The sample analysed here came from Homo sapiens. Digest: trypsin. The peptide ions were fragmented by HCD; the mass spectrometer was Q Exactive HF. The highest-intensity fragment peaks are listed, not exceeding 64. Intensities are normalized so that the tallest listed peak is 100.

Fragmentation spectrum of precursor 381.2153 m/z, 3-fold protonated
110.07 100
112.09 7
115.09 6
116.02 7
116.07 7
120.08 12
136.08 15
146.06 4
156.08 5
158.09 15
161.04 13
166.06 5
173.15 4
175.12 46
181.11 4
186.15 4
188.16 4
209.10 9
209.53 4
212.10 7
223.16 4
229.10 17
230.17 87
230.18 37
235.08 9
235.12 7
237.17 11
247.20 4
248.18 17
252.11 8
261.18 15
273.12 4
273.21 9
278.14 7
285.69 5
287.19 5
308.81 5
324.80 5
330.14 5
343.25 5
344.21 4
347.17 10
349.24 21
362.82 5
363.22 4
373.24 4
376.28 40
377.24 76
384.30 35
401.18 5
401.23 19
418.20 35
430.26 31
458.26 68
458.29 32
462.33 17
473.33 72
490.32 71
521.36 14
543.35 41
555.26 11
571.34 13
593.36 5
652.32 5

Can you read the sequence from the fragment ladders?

The precursor at m/z 381.2153 with charge 3+ has a neutral mass of 1140.624 Da.

Start at 19.018 (water plus a proton) and follow the y series from the C-terminus:
y1 175.12: +156.10 = R
y3 347.17: +172.05 = a mass that would fit D + G
y4 418.20: +71.03 = A
y5 555.26: +137.06 = H
y6 652.32: +97.06 = P
The last y ion falls 489.31 short of MH+, which corresponds to a mass that would fit F + L/I, after taking off the terminal +229.16

b ladder (N-terminus first), start = proton (1.007):
b1 377.24: +376.23 = F with the terminal +229.16
b2 490.32: +113.08 = L/I

Reading, N- to C-terminus: (tmt)-FLPHA(172.05 Da)R (unresolved stretches are given as masses). Mass does not tell L from I, so L stands for either.

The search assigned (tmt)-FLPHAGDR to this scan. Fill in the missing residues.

Gap 172.05 -> GD (172.048)
Peptide mass: 1140.624 Da (calculated).

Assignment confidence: almost certain, 99%
Labelled peaks:
m/z 175.12: y1
m/z 347.17: y3
m/z 418.20: y4
m/z 555.26: y5
m/z 278.14: y5++
m/z 652.32: y6
m/z 377.24: b1
m/z 490.32: b2
m/z 158.09: y1-NH3
m/z 273.12: y2-NH3
m/z 330.14: y3-NH3
m/z 401.18: y4-NH3
m/z 349.24: a1
m/z 462.33: a2
m/z 110.07: H immonium
m/z 112.09: R-NH3 immonium
m/z 120.08: F immonium
m/z 230.17: cleaved tag